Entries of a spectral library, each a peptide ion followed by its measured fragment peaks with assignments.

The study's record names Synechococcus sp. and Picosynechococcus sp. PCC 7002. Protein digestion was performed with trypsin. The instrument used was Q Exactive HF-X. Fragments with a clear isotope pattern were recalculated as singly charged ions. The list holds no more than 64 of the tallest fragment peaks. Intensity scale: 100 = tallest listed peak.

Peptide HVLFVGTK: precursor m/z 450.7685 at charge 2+
209.14 100 a2
210.94 40
233.13 80
237.13 59 b2
249.16 14
261.12 33
261.16 15 int(LF)
264.35 12
264.92 13
305.18 37 y3
332.21 29 b3-18
404.25 24 y4
433.22 17
526.26 43
551.31 15 y5
564.28 16
639.35 47
664.40 41 y6
677.37 18
802.41 50
Confidence: near certain, 98%